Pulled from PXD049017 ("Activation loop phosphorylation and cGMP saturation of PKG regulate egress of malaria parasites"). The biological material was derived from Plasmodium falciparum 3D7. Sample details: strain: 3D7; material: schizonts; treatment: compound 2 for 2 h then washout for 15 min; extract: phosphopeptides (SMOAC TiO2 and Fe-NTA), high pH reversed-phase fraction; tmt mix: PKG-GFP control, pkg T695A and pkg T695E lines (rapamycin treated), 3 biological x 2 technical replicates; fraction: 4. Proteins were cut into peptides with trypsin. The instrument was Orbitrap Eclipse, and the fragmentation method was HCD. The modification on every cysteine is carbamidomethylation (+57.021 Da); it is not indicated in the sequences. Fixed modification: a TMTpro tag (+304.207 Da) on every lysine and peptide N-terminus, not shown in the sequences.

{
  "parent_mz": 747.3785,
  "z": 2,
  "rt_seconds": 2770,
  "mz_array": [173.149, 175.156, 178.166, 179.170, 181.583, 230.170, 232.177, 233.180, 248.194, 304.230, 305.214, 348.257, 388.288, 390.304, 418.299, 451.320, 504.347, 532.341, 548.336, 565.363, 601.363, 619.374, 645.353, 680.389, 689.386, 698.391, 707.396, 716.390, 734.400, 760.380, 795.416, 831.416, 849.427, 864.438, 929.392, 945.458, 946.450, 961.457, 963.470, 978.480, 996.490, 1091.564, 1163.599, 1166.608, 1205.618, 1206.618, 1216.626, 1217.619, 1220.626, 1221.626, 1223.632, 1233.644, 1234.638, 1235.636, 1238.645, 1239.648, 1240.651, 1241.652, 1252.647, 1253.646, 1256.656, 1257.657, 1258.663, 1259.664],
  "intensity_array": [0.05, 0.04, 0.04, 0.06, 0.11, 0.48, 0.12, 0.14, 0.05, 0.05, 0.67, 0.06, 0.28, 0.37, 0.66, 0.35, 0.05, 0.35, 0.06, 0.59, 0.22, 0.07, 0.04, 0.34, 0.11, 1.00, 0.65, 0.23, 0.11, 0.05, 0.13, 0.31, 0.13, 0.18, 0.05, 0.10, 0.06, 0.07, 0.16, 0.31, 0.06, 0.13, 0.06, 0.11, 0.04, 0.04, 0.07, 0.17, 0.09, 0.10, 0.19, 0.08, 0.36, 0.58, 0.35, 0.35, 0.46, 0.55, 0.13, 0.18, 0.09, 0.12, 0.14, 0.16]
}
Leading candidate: LNS(+79.97)DDNK
Match probability: 65%
Other possibilities: INS(+79.97)DDNK (35%)
The sequence fits with Ile and with Leu.
Fragment annotation (top candidate): 451.320 [y1] | 565.363 [y2] | 680.389 [y3] | 795.416 [y4] | 418.299 [b1] | 532.341 [b2] | 929.392 [b5] | 548.336 [y2-NH3] | 864.438 [y5-H3PO4] | 978.480 [y6-H3PO4] | 601.363 [b3-H3PO4] | 716.390 [b4-H3PO4] | 831.416 [b5-H3PO4] | 945.458 [b6-H3PO4] | 390.304 [a1] | 504.347 [a2] | 698.391 [precursor-H3PO4^2] | 305.214 [whole tag]